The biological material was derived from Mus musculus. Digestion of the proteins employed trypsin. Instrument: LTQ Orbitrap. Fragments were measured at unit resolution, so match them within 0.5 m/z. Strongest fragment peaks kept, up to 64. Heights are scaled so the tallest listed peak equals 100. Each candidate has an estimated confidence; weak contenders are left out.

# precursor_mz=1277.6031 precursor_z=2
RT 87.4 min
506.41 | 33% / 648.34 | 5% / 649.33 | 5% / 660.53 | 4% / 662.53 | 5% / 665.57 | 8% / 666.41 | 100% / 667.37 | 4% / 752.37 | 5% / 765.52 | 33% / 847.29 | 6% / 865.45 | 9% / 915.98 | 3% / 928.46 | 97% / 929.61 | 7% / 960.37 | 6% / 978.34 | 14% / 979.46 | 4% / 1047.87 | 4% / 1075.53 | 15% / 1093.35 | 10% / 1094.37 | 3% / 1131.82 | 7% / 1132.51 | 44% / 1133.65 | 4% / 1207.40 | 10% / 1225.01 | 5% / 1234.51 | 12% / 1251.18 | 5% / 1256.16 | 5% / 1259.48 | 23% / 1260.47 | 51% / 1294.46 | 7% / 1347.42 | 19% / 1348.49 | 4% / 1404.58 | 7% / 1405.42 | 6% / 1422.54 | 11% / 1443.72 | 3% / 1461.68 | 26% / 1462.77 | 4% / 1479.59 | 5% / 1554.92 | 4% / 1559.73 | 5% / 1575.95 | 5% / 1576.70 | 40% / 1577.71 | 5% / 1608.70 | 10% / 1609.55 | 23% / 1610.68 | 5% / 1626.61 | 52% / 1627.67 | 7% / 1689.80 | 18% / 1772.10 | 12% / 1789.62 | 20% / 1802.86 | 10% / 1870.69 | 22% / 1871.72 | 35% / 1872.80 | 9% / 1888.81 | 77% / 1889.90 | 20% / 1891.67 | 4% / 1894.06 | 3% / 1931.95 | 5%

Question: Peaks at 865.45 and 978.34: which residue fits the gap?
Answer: Spacing 112.89 -> leucine or isoleucine (L/I), residue mass 113.08.

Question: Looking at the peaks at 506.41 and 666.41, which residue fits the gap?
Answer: The interval measures 160.00 and matches cysteine (C) with carbamidomethylation, residue mass 160.03.

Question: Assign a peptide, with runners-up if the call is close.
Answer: SQMIYEIIDNSQGFYVC(cam)PVER(+6)
How sure: 99%

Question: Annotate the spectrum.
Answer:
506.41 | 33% y4 / 648.34 | 5% y5-H2O / 649.33 | 5% ? / 660.53 | 4% ? / 662.53 | 5% ? / 665.57 | 8% ? / 666.41 | 100% y5 / 667.37 | 4% y5 13C / 752.37 | 5% b6 / 765.52 | 33% y6 / 847.29 | 6% b7-H2O / 865.45 | 9% b7 / 915.98 | 3% ? / 928.46 | 97% y7 / 929.61 | 7% y7 13C / 960.37 | 6% b8-H2O / 978.34 | 14% b8 / 979.46 | 4% b8 13C / 1047.87 | 4% y17(2+) / 1075.53 | 15% y8 / 1093.35 | 10% b9 / 1094.37 | 3% b9 13C / 1131.82 | 7% ? / 1132.51 | 44% y9 / 1133.65 | 4% y9 13C / 1207.40 | 10% b10 / 1225.01 | 5% ? / 1234.51 | 12% y20(2+) / 1251.18 | 5% ? / 1256.16 | 5% ? / 1259.48 | 23% ? / 1260.47 | 51% y10 / 1294.46 | 7% b11 / 1347.42 | 19% y11 / 1348.49 | 4% y11 13C / 1404.58 | 7% b12-H2O / 1405.42 | 6% b12-H2O 13C / 1422.54 | 11% b12 / 1443.72 | 3% y12-H2O / 1461.68 | 26% y12 / 1462.77 | 4% y12 13C / 1479.59 | 5% b13 / 1554.92 | 4% ? / 1559.73 | 5% y13-NH3 / 1575.95 | 5% ? / 1576.70 | 40% y13 / 1577.71 | 5% y13 13C / 1608.70 | 10% b14-H2O / 1609.55 | 23% b14-NH3 / 1610.68 | 5% b14-NH3 13C / 1626.61 | 52% b14 / 1627.67 | 7% b14 13C / 1689.80 | 18% y14 / 1772.10 | 12% ? / 1789.62 | 20% b15 / 1802.86 | 10% y15 / 1870.69 | 22% b16-H2O / 1871.72 | 35% b16-NH3 / 1872.80 | 9% b16-NH3 13C / 1888.81 | 77% b16 / 1889.90 | 20% b16 13C / 1891.67 | 4% ? / 1894.06 | 3% ? / 1931.95 | 5% y16

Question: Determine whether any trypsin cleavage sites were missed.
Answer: Count: 0.

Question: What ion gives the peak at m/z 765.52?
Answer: It is y6 at m/z 765.52: the last 6 residues (VCPVER), charge 1+.

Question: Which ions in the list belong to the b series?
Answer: b6, b7, b8, b9, b10, b11, b12, b13, b14, b15 and b16.

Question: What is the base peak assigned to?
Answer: m/z 666.41 corresponds to y5, i.e. the last 5 residues (CPVER), charge 1+.